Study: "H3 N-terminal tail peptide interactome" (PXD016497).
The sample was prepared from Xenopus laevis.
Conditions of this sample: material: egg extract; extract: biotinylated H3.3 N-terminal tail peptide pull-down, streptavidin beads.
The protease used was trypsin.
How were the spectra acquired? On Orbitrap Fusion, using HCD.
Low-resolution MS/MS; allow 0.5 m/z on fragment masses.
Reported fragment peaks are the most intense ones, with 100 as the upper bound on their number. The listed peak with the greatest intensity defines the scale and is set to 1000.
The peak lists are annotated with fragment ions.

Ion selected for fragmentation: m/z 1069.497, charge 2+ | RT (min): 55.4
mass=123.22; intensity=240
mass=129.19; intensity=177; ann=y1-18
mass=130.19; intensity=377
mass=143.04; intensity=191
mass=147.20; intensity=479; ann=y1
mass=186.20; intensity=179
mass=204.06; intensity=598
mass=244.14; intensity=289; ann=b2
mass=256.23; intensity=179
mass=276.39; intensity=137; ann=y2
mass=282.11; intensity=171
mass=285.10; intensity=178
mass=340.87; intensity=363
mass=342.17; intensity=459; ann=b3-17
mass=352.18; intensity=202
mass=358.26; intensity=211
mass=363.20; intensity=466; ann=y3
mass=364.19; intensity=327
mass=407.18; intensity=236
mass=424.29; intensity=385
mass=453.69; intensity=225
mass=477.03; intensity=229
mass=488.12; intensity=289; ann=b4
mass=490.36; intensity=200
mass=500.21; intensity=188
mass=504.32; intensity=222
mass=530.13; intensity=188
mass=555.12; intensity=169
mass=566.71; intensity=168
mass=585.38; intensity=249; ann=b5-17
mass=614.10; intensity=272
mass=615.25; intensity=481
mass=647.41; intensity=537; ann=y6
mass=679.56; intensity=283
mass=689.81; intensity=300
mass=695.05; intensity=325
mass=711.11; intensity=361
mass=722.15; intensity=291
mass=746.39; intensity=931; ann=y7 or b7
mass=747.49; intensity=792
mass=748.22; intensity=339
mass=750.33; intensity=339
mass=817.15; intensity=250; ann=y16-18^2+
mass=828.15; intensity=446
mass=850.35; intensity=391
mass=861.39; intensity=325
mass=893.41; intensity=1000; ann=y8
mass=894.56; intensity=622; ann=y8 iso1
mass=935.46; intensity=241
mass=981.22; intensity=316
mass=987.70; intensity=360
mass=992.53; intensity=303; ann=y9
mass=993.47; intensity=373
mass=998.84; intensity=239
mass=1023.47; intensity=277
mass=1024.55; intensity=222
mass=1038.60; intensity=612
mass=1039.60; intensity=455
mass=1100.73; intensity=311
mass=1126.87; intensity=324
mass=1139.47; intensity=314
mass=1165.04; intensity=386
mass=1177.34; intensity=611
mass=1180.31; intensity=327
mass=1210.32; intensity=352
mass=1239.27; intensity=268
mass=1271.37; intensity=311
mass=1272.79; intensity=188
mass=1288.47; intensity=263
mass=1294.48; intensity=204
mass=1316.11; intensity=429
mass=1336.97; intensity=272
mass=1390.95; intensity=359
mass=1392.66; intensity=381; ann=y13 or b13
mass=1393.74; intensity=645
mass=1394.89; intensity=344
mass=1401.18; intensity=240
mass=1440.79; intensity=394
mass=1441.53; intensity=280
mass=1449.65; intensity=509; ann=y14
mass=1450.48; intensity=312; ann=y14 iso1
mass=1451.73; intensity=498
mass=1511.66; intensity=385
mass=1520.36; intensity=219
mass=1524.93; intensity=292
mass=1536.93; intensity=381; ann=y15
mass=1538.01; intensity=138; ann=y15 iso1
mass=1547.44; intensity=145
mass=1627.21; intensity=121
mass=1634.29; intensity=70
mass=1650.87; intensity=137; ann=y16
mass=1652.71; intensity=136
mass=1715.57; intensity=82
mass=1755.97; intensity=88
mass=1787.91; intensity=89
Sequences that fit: {"ENDENSGPTTTVFVGNISEK": "99%"}
Formula: C89H140N24O37
Monoisotopic mass: 2136.9811 Da
Share of listed intensity explained: 26%
Measured neutral mass: 2136.979 Da